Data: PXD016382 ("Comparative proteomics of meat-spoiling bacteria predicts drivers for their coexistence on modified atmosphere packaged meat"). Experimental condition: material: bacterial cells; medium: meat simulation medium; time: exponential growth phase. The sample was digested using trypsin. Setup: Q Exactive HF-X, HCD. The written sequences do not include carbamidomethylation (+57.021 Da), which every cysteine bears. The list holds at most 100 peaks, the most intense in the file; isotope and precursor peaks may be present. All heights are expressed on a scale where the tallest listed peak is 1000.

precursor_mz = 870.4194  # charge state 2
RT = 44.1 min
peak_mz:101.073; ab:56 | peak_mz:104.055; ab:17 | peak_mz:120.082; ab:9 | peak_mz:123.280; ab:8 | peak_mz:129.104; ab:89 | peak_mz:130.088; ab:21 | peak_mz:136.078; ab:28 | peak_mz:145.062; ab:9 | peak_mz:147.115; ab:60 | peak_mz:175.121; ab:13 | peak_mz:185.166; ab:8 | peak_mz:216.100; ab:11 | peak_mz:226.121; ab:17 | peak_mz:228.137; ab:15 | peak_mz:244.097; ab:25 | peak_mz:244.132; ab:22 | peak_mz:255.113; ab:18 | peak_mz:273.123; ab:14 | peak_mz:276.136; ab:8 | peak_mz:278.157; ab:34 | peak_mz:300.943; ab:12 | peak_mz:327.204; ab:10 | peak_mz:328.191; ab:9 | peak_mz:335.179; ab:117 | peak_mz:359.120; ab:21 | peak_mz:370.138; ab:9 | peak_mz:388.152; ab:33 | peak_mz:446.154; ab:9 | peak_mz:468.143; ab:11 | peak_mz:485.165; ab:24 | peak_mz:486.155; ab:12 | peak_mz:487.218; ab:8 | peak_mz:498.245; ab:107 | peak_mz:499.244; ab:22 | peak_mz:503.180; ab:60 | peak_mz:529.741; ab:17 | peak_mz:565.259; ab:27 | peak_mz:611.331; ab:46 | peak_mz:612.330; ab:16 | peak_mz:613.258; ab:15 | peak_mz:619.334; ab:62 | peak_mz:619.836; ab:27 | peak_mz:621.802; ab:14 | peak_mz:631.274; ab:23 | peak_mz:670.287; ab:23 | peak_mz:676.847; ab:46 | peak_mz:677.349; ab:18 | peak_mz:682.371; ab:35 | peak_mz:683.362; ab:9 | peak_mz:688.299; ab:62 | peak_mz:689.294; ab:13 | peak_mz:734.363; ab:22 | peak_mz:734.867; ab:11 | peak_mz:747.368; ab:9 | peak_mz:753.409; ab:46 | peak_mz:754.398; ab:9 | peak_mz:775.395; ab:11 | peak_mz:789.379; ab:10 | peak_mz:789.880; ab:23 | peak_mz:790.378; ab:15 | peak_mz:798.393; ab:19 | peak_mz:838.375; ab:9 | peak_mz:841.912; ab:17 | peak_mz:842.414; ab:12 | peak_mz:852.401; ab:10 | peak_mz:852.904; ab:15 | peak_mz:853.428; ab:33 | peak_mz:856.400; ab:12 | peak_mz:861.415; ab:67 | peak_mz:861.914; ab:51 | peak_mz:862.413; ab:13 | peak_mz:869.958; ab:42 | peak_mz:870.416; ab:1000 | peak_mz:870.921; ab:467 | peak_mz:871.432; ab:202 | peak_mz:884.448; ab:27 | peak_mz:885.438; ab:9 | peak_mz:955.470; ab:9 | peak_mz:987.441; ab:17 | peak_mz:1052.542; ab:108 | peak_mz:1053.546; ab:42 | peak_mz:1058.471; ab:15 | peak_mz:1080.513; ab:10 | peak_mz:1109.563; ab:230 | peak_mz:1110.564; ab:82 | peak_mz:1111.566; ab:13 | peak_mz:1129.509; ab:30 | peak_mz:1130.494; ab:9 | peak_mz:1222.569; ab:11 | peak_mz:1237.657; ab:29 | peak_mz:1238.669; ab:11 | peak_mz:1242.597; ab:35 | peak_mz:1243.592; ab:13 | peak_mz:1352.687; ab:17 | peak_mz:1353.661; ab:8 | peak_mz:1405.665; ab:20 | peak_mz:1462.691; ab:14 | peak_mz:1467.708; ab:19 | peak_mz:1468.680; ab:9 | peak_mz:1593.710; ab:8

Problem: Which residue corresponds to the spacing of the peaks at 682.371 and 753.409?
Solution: Taking the difference yields 71.038, in agreement with alanine (A), residue mass 71.037.

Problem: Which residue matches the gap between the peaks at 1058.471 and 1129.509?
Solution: The interval measures 71.038 and matches alanine (A), residue mass 71.037.

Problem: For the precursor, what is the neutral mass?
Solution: Multiplying (m/z − 1.00728) by 2 gives a neutral mass of 1738.824 Da.

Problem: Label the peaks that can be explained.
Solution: 147.115 = y1 +K; 278.157 = y2 +M; 335.179 = y3 +G; 498.245 = y4 +Y; 611.331 = y5 +L; 682.371 = y6 +A; 753.409 = y7 +A; 884.448 = y8 +M; 1052.542 = y10 +PA; 1109.563 = y11 +G; 1237.657 = y12 +K; 619.334 = y12^2+; 1352.687 = y13 +D; 676.847 = y13^2+; 1467.708 = y14 +D; 734.363 = y14^2+; 798.393 = y15^2+ +Q; 841.912 = y16^2+ +S; 145.062 = b2 +GS; 273.123 = b3 +Q; 388.152 = b4 +D; 503.180 = b5 +D; 631.274 = b6 +K; 688.299 = b7 +G; 856.400 = b9 +PA; 987.441 = b10 +M; 1058.471 = b11 +A; 529.741 = b11^2+; 1129.509 = b12 +A; 565.259 = b12^2+; 1242.597 = b13 +L; 621.802 = b13^2+; 1405.665 = b14 +Y; 1462.691 = b15 +G; 129.104 = y1-H2O; 130.088 = y1-NH3; 789.379 = y15-H2O^2+; 789.880 = y15-NH3^2+; 255.113 = b3-H2O; 370.138 = b4-H2O; 485.165 = b5-H2O; 486.155 = b5-NH3; 670.287 = b7-H2O; 838.375 = b9-H2O; 861.415 = precursor-H2O^2+; 870.416 = precursor^2+; 216.100 = SQ internal; 226.121 = GPA internal; 244.097 = QD internal; 244.132 = DK internal; 101.073 = immonium Q; 104.055 = immonium M; 136.078 = immonium Y; 499.244 = y4 isotope; 612.330 = y5 isotope; 619.836 = y12^2+ isotope; 677.349 = y13^2+ isotope; 734.867 = y14^2+ isotope; 790.378 = y15-NH3^2+ isotope; 842.414 = y16^2+ isotope; 861.914 = precursor-H2O^2+ isotope; 862.413 = precursor-H2O^2+ 2nd isotope; 870.921 = precursor^2+ isotope; 1053.546 = y10 isotope; 1110.564 = y11 isotope; 1111.566 = y11 2nd isotope; 1238.669 = y12 isotope; 1243.592 = b13 isotope

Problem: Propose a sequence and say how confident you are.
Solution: GSQDDKGPAMAALYGMK
Estimated probability: 99%

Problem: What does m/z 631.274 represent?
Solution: m/z 631.274, ion b6, the first 6 residues (GSQDDK), charge 1+.

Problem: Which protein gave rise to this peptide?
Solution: Dipeptidase (CKN69_10985, A0A7Z8G4U7, Carnobacterium divergens), residues 114 to 130 (other genes whose proteins hold it: 1).

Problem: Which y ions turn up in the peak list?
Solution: y1, y2, y3, y4, y5, y6, y7, y8, y10, y11, y12, y13, y14, y15 and y16.